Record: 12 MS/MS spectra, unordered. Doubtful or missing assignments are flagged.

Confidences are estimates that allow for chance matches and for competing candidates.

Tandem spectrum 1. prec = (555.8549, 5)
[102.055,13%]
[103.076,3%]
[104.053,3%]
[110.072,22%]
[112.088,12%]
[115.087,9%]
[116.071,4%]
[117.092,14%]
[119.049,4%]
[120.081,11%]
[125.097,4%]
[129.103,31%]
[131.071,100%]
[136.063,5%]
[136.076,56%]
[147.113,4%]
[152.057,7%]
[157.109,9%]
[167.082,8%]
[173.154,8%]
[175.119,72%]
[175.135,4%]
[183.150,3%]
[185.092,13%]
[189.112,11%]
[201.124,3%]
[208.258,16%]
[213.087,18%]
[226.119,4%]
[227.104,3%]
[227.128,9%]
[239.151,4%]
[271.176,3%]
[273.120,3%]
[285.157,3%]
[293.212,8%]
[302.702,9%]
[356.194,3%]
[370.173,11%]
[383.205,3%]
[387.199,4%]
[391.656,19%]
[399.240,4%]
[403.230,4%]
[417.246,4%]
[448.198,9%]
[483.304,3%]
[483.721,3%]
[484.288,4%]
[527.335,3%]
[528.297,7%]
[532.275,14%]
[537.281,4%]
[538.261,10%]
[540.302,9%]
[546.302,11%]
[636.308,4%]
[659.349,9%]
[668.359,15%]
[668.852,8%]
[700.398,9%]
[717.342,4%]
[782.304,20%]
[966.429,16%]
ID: RHEDEDLAYPDPERPSS[Phospho]PSLLDR isolated at M+1 [75%]; alternatively RHEDEDLAYPDPERPS[Phospho]SPSLLDR isolated at M+1 [15%]
Protein: NIMA-interacting protein TinC (NCU03125, Q7SFX0) | Residues: 746-768
Fragment ions, assuming the first: 102.06 = imm E; 110.07 = imm H; 112.09 = imm R-NH3; 136.08 = imm Y; 157.11 = y1-H2O; 175.12 = y1; 273.12 = y2-NH3; 383.21 = PER internal; 391.66 = b6++; 403.23 = y3; 448.20 = b7++; 483.72 = b8++; 668.36 = y12-H3PO4++; 700.40 = y6; 717.34 = y12++; 782.30 = b6; 966.43 = b8

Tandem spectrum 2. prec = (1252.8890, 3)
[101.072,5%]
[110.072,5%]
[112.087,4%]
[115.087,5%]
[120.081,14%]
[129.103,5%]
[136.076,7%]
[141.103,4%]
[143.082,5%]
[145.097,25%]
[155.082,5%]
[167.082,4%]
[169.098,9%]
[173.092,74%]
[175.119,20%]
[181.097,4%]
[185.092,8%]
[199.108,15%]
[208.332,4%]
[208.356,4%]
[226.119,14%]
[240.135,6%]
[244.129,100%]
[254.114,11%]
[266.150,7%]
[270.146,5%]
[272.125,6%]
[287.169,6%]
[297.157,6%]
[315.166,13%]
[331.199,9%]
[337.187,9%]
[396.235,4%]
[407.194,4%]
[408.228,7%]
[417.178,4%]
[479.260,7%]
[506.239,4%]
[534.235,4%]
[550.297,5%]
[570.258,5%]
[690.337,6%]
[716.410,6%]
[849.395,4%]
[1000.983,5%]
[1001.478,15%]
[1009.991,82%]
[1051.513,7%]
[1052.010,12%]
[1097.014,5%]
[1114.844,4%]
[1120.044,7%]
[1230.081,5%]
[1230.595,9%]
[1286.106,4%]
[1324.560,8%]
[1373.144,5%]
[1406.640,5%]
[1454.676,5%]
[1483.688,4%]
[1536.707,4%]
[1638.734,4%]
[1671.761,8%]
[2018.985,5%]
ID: TAAAPSSYYSAQGYHT[Phospho]PPRGQPSSSLYNVMSNER isolated at M+2 [90%]
Matched intensity: 75% | Protein: Cell pattern formation-associated protein asm-1 (Asm-1, Q1K6U0) | Residues: 509-542
Fragment ions: 101.07 = imm Q; 110.07 = imm H; 112.09 = imm R-NH3; 115.09 = AA-CO internal; 136.08 = imm Y; 141.10 = AP-CO internal; 143.08 = AA internal; 145.10 = a2; 155.08 = b2-H2O; 167.08 = PS-H2O internal; 169.10 = AP internal; 173.09 = b2; 175.12 = y1; 185.09 = PS internal; 226.12 = b3-H2O; 240.14 = AAP internal; 244.13 = b3; 254.11 = PSS-H2O internal; 272.13 = PSS internal; 287.17 = a4; 297.16 = b4-H2O; 315.17 = b4; 849.40 = y7; 1000.98 = y18-H2O++; 1001.48 = y18-NH3++; 1009.99 = y18++; 1051.51 = y19-H3PO4++; 1052.01 = y19-H3PO4++ isotope; 1120.04 = y20-H3PO4++; 1230.08 = y22-H3PO4++; 1373.14 = y25-H3PO4++; 1454.68 = y26-H3PO4++; 1483.69 = y13; 1638.73 = b16-H3PO4; 1671.76 = y30-H3PO4++; 2018.99 = y18

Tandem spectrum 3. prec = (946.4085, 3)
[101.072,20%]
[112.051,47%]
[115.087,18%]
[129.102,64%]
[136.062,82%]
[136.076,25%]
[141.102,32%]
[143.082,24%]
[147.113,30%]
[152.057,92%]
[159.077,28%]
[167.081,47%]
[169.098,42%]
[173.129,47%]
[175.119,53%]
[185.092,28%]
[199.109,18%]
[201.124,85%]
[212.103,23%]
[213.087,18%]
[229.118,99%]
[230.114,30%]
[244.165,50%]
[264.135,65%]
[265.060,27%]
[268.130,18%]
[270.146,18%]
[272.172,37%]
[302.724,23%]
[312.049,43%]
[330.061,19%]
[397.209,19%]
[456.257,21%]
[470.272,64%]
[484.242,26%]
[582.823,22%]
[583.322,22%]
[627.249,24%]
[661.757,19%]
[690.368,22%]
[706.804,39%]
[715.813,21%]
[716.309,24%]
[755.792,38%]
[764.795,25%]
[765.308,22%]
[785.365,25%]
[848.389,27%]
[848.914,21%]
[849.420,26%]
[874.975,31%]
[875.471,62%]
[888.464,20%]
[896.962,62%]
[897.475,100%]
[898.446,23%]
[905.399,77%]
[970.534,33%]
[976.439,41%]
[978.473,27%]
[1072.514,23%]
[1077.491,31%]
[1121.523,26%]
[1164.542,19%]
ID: VETPS[Phospho]PSISRTST[Phospho]PASTAGGGSYSSYK isolated at M+2 [20%]; alternatively VET[Phospho]PSPSISRTST[Phospho]PASTAGGGSYSSYK isolated at M+2 [10%]; alternatively VETPS[Phospho]PSISRTS[Phospho]TPASTAGGGSYSSYK isolated at M+2 [10%]; alternatively VETPS[Phospho]PSISRTSTPAS[Phospho]TAGGGSYSSYK isolated at M+2 [10%]
Fragment ions, assuming the first: 129.10 = y1-H2O; 136.08 = imm Y; 147.11 = y1; 199.11 = y3++; 201.12 = a2; 212.10 = TAG-H2O internal; 229.12 = b2; 230.11 = TAG internal; 397.21 = y3; 484.24 = y4; 848.39 = y8; 905.40 = y9; 976.44 = y10; 1072.51 = y22-H3PO4++; 1077.49 = y11; 1121.52 = y22++

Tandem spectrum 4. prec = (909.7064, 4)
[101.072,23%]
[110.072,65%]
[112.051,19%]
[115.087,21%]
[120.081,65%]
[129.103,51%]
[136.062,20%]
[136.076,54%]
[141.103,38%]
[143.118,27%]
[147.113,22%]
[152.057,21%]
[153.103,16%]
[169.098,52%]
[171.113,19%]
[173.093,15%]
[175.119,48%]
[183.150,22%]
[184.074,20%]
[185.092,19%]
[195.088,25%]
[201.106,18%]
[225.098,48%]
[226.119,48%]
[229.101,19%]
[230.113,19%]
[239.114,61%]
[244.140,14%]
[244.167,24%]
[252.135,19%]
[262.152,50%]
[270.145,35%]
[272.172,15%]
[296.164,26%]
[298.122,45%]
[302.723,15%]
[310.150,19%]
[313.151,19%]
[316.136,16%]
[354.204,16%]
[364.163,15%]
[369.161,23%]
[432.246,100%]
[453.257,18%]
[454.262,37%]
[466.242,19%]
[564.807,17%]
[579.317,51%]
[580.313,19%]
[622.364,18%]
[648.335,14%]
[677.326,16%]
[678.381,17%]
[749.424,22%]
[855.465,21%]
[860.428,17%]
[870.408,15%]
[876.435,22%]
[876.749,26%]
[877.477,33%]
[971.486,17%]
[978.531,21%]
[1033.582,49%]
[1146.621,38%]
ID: SRPAPITIS[Phospho]QPPTPQSSLYPMSAPATGAAVFPSTK isolated at M+2 [45%]; alternatively SRPAPIT[Phospho]ISQPPTPQSSLYPMSAPATGAAVFPSTK isolated at M+2 [30%]; alternatively SRPAPITISQPPT[Phospho]PQSSLYPMSAPATGAAVFPSTK isolated at M+2 [5%]
Protein: Uncharacterized protein (NCU03035, Q7SDH3) | Residues: 205-239
Fragment ions, assuming the first: 101.07 = imm Q; 120.08 = imm F; 129.10 = y1-H2O; 136.08 = imm Y; 147.11 = y1; 230.11 = ATG internal; 244.14 = b2; 252.14 = PAT-H2O internal; 270.15 = PAT internal; 313.15 = PQS internal; 432.25 = y4; 453.26 = b9-H3PO4++; 564.81 = y12-H2O++; 579.32 = y5; 622.36 = b6; 678.38 = y6; 749.42 = y7; 877.48 = y9; 978.53 = y10; 1033.58 = b10-H3PO4; 1146.62 = y12

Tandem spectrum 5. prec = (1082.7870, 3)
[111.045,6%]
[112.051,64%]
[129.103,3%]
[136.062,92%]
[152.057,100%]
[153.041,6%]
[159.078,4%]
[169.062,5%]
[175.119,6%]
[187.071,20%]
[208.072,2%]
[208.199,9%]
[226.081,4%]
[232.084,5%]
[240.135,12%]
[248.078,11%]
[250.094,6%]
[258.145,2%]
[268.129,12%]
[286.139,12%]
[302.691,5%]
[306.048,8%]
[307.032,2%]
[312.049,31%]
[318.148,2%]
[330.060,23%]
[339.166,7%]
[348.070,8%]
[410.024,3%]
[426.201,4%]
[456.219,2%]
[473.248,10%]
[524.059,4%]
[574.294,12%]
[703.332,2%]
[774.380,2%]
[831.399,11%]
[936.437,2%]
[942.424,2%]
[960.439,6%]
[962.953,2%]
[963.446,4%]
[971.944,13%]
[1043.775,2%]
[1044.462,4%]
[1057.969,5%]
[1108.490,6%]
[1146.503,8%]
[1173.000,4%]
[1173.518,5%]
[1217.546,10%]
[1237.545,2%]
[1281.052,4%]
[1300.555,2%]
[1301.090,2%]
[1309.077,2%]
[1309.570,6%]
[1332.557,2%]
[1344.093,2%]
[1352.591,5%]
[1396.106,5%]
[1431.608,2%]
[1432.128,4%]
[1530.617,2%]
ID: EGVASSGSQETGDAGRKS[Phospho]EDAGEEGAETPNSR isolated at M+1 [99%]
Matched intensity: 30% | Protein: Probable exocyst complex component sec8 (sec8, Q9HE88) | Residues: 1021-1052
Fragment ions: 159.08 = a2; 169.06 = b2-H2O; 175.12 = y1; 187.07 = b2; 258.15 = a3; 268.13 = b3-H2O; 286.14 = b3; 339.17 = b4-H2O; 426.20 = b5-H2O; 456.22 = y4-NH3; 473.25 = y4; 574.29 = y5; 703.33 = y6; 774.38 = y7; 831.40 = y8; 936.44 = y18-H3PO4++; 942.42 = y9-H2O; 960.44 = y9; 971.94 = y19-H3PO4++; 1057.97 = y21-H3PO4++; 1108.49 = y22-H3PO4++; 1146.50 = y11; 1173.00 = y23-H3PO4++; 1217.55 = y12; 1309.08 = y26-H3PO4++; 1309.57 = y26-H3PO4++ isotope; 1332.56 = y13; 1352.59 = y27-H3PO4++; 1396.11 = y28-H3PO4++; 1431.61 = y29-H3PO4++; 1530.62 = y15-H3PO4

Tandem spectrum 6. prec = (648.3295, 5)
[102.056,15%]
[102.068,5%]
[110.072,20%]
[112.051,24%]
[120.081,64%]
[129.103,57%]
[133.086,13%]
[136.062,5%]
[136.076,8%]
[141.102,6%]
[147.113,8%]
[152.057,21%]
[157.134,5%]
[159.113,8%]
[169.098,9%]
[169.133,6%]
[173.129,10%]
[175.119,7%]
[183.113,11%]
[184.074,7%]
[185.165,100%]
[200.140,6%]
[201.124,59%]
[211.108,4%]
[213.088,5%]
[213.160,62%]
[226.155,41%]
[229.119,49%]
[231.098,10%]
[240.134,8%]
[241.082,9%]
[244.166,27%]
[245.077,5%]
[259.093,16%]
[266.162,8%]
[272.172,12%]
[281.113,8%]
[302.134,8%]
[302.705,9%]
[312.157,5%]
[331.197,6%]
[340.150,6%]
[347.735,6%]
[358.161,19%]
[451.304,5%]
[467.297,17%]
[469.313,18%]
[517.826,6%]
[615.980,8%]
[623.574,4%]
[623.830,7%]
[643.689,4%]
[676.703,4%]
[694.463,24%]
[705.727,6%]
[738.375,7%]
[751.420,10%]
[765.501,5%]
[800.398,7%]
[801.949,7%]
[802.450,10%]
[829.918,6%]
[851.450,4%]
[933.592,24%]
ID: VLVEEVEDEDLHKPVS[Phospho]SSETPAAPKPKPK isolated at M+2 [25%]; alternatively VLVEEVEDEDLHKPVSS[Phospho]SETPAAPKPKPK isolated at M+2 [25%]; alternatively VLVEEVEDEDLHKPVSSS[Phospho]ETPAAPKPKPK isolated at M+2 [20%]; alternatively VLVEEVEDEDLHKPVSSSET[Phospho]PAAPKPKPK isolated at M+2 [15%]
Protein: RNA binding effector protein Scp160 (NCU03897, V5IM50) | Residues: 30-58
Fragment ions, assuming the first: 102.06 = imm E; 110.07 = imm H; 129.10 = y1-H2O; 147.11 = y1; 185.17 = a2; 213.16 = b2; 226.16 = y2-H2O; 240.13 = PAA internal; 244.17 = y2; 340.15 = VEE-H2O internal; 347.74 = y6++; 358.16 = VEE internal; 451.30 = y4-H2O; 467.30 = y9++; 469.31 = y4; 517.83 = y10++; 694.46 = y6; 765.50 = y7; 801.95 = y16-H3PO4++; 802.45 = y16-H3PO4++ isotope; 933.59 = y9

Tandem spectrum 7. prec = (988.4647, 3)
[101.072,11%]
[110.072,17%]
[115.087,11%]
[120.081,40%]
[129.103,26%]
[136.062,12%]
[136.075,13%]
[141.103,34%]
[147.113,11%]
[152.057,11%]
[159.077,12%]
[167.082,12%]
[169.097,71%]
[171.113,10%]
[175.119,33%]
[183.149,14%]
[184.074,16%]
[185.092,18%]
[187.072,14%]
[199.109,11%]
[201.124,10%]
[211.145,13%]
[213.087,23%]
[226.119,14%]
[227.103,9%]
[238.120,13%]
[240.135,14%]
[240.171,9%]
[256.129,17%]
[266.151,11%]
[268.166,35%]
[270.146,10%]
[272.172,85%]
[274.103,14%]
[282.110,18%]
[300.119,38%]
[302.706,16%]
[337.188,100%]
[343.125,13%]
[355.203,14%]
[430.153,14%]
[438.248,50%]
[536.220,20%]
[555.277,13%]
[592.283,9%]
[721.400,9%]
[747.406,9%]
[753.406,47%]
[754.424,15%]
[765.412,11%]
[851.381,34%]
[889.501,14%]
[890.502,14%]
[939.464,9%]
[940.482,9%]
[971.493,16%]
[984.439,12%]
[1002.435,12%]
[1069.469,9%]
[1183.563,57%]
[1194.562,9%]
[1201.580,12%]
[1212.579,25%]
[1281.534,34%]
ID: DASSSPSPTATPIP[Oxidation]AVSVPDSMPFAPS[Phospho]PR isolated at M+1 [85%]
Matched intensity: 62% | Protein: Uncharacterized protein (NCU00068, U9W307) | Residues: 36-64
Fragment ions: 120.08 = imm F; 141.10 = AP-CO internal; 159.08 = a2; 167.08 = SP-H2O internal; 169.10 = AP internal; 171.11 = AV internal; 175.12 = y1; 183.15 = PI-CO internal; 185.09 = SP internal; 187.07 = b2; 199.11 = PT internal; 211.15 = PI internal; 213.09 = PD internal; 270.15 = PTA internal; 272.17 = y2; 274.10 = b3; 282.11 = PDS-H2O internal; 300.12 = PDS internal; 343.13 = b4-H2O; 430.15 = b5-H2O; 438.25 = y4-H3PO4; 536.22 = y4; 555.28 = PSPTAT internal; 592.28 = y11-H3PO4++; 753.41 = y7-H3PO4; 851.38 = y7; 984.44 = b11-H2O; 1002.44 = b11; 1069.47 = y9; 1183.56 = y11-H3PO4; 1194.56 = b13-H2O; 1212.58 = b13; 1281.53 = y11

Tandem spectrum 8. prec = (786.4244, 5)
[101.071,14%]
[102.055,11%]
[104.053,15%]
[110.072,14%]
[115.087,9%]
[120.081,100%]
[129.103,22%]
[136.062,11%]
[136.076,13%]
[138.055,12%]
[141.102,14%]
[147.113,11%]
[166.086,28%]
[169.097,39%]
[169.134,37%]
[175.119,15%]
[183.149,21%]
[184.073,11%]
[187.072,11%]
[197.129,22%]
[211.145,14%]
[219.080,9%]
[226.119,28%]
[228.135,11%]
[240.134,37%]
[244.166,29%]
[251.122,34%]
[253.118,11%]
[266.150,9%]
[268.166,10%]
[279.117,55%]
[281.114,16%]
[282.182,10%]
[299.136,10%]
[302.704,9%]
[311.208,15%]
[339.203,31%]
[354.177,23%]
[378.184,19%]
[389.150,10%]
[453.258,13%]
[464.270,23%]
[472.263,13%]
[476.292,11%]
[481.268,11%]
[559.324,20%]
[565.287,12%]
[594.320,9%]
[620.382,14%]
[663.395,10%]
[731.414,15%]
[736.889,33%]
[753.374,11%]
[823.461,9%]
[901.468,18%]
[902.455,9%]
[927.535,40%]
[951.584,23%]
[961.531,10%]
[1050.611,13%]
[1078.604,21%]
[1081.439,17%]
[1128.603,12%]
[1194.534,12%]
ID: RPAQPIQTSVPAAVPALPQQPAAYAS[Phospho]PVIPVATPAFPK isolated at M+1 [30%]; alternatively RPAQPIQTSVPAAVPALPQQPAAY[Phospho]ASPVIPVATPAFPK isolated at M+1 [25%]
Fragment ions, assuming the first: 101.07 = imm Q; 120.08 = imm F; 129.10 = y1-H2O; 136.08 = imm Y; 147.11 = y1; 240.13 = PAA internal; 244.17 = y2; 268.17 = VPA internal; 282.18 = PAL internal; 339.20 = QPI internal; 354.18 = PQQ internal; 453.26 = b4; 464.27 = y9++; 481.27 = b9-H2O++; 559.32 = y5; 663.40 = b6; 731.41 = y7; 927.54 = y9; 961.53 = b9-H2O; 1050.61 = a10; 1078.60 = b10

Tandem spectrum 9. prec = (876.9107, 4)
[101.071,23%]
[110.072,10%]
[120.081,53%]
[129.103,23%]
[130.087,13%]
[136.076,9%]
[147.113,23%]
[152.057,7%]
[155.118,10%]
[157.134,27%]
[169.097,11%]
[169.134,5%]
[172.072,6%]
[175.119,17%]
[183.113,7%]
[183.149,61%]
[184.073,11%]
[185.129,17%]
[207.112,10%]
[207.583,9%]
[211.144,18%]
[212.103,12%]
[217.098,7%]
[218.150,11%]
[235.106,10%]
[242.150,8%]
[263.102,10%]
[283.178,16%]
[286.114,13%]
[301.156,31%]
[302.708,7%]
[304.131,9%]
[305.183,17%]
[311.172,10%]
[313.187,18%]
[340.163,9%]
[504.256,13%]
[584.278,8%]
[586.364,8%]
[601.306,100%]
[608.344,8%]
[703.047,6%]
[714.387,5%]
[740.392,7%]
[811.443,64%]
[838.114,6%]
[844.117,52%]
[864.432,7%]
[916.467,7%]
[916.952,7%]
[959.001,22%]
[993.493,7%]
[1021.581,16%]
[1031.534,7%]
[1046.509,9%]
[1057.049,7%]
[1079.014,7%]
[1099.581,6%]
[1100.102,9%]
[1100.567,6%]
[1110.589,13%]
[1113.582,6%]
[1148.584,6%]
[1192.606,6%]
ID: AIQFGFDES[Phospho]PAITHST[Phospho]PHAAGSVPIPIPGSNAR isolated at M+2 [30%]; alternatively AIQFGFDES[Phospho]PAITHSTPHAAGS[Phospho]VPIPIPGSNAR isolated at M+2 [15%]; alternatively AIQFGFDES[Phospho]PAITHS[Phospho]TPHAAGSVPIPIPGSNAR isolated at M+2 [15%]; alternatively AIQFGFDES[Phospho]PAIT[Phospho]HSTPHAAGSVPIPIPGSNAR isolated at M+2 [5%]
Fragment ions, assuming the first: 101.07 = imm Q; 110.07 = imm H; 120.08 = imm F; 157.13 = a2; 175.12 = y1; 185.13 = b2; 301.16 = y6++; 313.19 = b3; 504.26 = y5; 584.28 = y6-NH3; 601.31 = y6; 714.39 = y7; 811.44 = y8; 1021.58 = y10

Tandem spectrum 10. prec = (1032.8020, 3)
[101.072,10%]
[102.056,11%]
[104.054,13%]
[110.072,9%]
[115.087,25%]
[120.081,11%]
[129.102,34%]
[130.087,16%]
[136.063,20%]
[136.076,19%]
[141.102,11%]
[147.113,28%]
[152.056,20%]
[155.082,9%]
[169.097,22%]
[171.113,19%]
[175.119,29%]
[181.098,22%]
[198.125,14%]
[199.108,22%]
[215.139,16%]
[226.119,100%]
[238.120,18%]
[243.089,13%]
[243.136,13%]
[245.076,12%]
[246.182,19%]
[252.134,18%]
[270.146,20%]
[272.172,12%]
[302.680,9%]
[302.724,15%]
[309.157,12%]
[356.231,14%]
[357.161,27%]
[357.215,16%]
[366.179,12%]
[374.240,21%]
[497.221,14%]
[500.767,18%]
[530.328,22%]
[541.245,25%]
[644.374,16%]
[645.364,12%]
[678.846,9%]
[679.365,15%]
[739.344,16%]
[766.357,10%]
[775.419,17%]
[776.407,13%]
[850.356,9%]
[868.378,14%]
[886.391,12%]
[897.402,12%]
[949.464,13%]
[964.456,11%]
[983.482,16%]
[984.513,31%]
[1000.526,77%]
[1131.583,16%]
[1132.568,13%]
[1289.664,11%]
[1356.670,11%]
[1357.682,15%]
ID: LEDDGPTSAPTPATM[Oxidation]GT[Phospho]PQMPQMNGVQVK isolated at M+2 [45%]; alternatively LEDDGPTSAPT[Phospho]PATM[Oxidation]GTPQMPQMNGVQVK isolated at M+2 [30%]; alternatively LEDDGPTSAPTPAT[Phospho]M[Oxidation]GTPQMPQMNGVQVK isolated at M+2 [10%]
Protein: PTAB (ff-1, Q7RWZ1) | Residues: 748-776
Fragment ions, assuming the first: 101.07 = imm Q; 102.06 = imm E; 104.05 = imm M; 129.10 = y1-H2O; 130.09 = y1-NH3; 147.11 = y1; 215.14 = a2; 243.14 = b2; 246.18 = y2; 252.13 = APT-H2O internal; 270.15 = APT internal; 356.23 = y3-H2O; 357.16 = PQM internal; 357.22 = y3-NH3; 374.24 = y3; 500.77 = y9++; 530.33 = y5; 644.37 = y6; 678.85 = y12++; 775.42 = y7; 868.38 = b9-H2O; 886.39 = b9; 983.48 = y9-NH3; 1000.53 = y9; 1131.58 = y10; 1356.67 = y12; 1357.68 = y12 isotope

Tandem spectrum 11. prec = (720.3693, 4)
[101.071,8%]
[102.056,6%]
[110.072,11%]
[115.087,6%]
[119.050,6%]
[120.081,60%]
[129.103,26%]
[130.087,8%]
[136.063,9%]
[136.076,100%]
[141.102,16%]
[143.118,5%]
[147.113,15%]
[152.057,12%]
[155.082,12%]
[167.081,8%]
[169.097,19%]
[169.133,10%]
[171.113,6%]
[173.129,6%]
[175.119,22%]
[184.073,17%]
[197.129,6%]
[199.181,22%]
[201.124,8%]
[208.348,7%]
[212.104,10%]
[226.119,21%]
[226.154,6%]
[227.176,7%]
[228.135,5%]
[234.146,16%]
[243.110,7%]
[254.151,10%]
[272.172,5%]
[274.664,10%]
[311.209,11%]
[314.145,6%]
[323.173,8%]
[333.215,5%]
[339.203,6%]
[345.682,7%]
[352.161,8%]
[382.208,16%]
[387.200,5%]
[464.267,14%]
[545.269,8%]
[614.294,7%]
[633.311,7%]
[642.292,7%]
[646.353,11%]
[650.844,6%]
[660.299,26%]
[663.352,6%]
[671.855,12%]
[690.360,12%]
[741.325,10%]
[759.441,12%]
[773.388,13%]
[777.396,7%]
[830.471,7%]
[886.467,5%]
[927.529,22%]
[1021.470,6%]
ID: LLPGVQYDIYPAGIAS[Phospho]PNPALNQAVSK isolated at M+2 [50%]; alternatively LLPGVQYDIY[Phospho]PAGIASPNPALNQAVSK isolated at M+2 [25%]; alternatively LLPGVQYDIYPAGIAS[Phospho]PN[Deamidated]PALNQAVSK isolated at M+1 [10%]
Protein: MIF4G domain-containing protein (NCU07868, U9WGE0) | Residues: 906-932
Fragment ions, assuming the first: 101.07 = imm Q; 129.10 = y1-H2O; 130.09 = y1-NH3; 136.08 = imm Y; 147.11 = y1; 199.18 = a2; 226.12 = PAG internal; 227.18 = b2; 234.15 = y2; 254.15 = PGV internal; 314.15 = NQA internal; 333.22 = y3; 339.20 = PAGI internal; 382.21 = PGVQ internal; 464.27 = y9++; 545.27 = PGVQY internal; 646.35 = y6; 660.30 = PGVQYD internal; 759.44 = y7; 830.47 = y8; 886.47 = b8; 927.53 = y9

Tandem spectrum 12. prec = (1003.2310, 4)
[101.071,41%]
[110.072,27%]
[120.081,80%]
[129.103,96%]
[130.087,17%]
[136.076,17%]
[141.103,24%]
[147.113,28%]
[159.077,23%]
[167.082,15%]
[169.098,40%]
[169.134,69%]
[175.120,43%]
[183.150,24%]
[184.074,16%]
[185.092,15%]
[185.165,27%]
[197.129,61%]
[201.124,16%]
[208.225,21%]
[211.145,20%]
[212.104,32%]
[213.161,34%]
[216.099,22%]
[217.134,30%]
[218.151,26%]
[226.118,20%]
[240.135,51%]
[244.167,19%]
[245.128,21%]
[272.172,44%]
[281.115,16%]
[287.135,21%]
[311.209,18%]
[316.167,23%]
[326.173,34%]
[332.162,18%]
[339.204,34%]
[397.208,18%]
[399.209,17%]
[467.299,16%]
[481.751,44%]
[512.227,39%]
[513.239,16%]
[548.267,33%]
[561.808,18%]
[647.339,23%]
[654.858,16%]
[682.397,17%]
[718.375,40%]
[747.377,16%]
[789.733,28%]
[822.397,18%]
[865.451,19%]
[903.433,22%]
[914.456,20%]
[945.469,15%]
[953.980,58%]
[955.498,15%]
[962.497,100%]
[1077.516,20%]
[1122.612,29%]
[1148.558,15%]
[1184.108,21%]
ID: TGQSATSNRPMS[Phospho]PASITSQSKPAAVPVEADPFAVNTDAK isolated at M+1 [65%]; alternatively TGQSATSNRPMSPAS[Phospho]ITSQSKPAAVPVEADPFAVNTDAK isolated at M+1 [5%]
Fragment ions, assuming the first: 101.07 = imm Q; 120.08 = imm F; 129.10 = y1-H2O; 130.09 = y1-NH3; 147.11 = y1; 159.08 = b2; 201.12 = y2-NH3; 218.15 = y2; 240.14 = PAA internal; 287.14 = b3; 316.17 = PFA internal; 326.17 = PVE internal; 339.20 = PAAV internal; 397.21 = PVEA internal; 481.75 = y9++; 548.27 = y5; 647.34 = y6; 718.38 = y7; 865.45 = y8; 903.43 = b9; 945.47 = y9-NH3; 962.50 = y9; 1077.52 = y10; 1148.56 = y11

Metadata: The sample originates from Neurospora crassa. Digestion of the proteins employed trypsin. MS used: Q Exactive.